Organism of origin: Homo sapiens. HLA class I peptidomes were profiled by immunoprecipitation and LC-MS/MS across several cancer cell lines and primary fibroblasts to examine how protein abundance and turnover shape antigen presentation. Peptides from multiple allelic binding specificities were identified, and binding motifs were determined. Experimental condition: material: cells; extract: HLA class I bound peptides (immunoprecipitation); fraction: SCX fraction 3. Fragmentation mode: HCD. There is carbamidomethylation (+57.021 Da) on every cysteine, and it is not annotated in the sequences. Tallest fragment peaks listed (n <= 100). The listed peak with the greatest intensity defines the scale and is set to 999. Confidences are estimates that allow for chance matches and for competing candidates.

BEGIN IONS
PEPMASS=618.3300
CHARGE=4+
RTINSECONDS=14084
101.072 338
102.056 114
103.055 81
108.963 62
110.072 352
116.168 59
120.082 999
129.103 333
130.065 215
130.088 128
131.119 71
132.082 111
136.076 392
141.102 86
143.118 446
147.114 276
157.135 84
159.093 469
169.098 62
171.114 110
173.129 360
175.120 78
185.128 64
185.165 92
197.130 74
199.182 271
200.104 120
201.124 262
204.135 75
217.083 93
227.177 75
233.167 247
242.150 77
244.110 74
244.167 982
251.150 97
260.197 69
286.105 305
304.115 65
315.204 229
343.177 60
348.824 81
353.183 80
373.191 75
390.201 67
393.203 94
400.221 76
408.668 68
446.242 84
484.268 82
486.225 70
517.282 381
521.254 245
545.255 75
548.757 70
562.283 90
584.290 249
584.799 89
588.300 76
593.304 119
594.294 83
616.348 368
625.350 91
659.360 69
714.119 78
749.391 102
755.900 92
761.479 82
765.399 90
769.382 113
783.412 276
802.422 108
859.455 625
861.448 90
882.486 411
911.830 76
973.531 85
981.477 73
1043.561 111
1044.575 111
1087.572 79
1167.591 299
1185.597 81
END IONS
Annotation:
m/z 147.114: y1 +K
m/z 244.167: y2 +P
m/z 315.204: y3 +A
m/z 446.242: y4 +M
m/z 517.282: y5 +A
m/z 616.348: y6 +V
m/z 802.422: y7 +W
m/z 859.455: y8 +G
m/z 1043.561: y10 +AL
m/z 625.350: b5
m/z 783.412: b7 +SA
m/z 882.486: b8 +V
m/z 1185.597: b11 +SES
m/z 593.304: b11^2
m/z 749.391: b14^2 +IQA
m/z 129.103: y1-H2O
m/z 130.088: y1-NH3
m/z 393.203: y7-NH3^2
m/z 765.399: b7-H2O
m/z 1167.591: b11-H2O
m/z 584.290: b11-H2O^2
m/z 233.167: a2
m/z 141.102: int. AP-CO
m/z 143.118: int. AV-CO
m/z 157.135: int. AL-CO
m/z 169.098: int. AP
m/z 171.114: int. AV
m/z 173.129: int. LS-CO
m/z 185.128: int. AL
m/z 200.104: int. QA
m/z 201.124: int. LS
m/z 217.083: int. SE
m/z 242.150: int. IQ
m/z 244.110: int. GW
m/z 251.150: int. HL
m/z 286.105: int. SES-H2O
m/z 304.115: int. SES
m/z 343.177: int. GWV
m/z 373.191: int. VAMA
m/z 400.221: int. SIQA
m/z 101.072: immonium Q
m/z 102.056: immonium E
m/z 110.072: immonium H
m/z 120.082: immonium F
m/z 159.093: immonium W
First choice: LFNHLSAVSESIQALGWVAMAPK selected as M+1 (90%)
PTMs: none
Chemical formula: C113H177N29O31S
Theoretical neutral mass: 2468.2886 Da
Intensity explained: 73%
Bond coverage: 14 of 22
Taxon: Homo sapiens
Neutral mass: 2469.291 Da (M+1 peak)